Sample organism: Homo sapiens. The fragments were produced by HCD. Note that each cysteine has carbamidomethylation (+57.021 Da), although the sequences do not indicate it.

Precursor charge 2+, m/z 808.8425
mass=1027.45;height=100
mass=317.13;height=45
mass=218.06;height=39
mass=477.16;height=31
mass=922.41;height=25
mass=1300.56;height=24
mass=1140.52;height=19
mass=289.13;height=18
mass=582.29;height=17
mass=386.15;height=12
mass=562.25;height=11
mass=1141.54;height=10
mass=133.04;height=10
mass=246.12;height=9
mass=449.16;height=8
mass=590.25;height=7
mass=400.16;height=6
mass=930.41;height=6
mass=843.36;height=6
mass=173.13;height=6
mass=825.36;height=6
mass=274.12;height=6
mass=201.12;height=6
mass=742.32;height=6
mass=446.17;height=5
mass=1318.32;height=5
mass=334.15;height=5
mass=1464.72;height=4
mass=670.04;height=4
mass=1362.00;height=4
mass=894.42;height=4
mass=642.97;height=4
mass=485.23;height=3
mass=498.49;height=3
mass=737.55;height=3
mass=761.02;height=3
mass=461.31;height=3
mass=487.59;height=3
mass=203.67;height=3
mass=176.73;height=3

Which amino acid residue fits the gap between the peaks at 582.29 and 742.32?
Taking the difference yields 160.03, in agreement with cysteine (C) with carbamidomethylation, residue mass 160.03.

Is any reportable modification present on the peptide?
None to report.

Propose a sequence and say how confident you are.
  CGVCLPSTCPHEIS - 99%

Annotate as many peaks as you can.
[(133.04, "a1"), (201.12, "y2-18"), (218.06, "b2"), (246.12, "internal CL-28"), (274.12, "internal CL"), (289.13, "a3"), (317.13, "b3"), (446.17, "internal PSTC"), (449.16, "a4"), (477.16, "b4"), (485.23, "y4"), (562.25, "a5"), (582.29, "y5"), (590.25, "b5"), (742.32, "y6"), (825.36, "y7-18"), (843.36, "y7"), (930.41, "y8"), (1027.45, "y9"), (1140.52, "y10"), (1300.56, "y11")]

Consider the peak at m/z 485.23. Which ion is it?
Peak at m/z 485.23, assigned y4: the last 4 residues (HEIS), charge 1+.

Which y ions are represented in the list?
y4, y5, y6, y7, y8, y9, y10 and y11.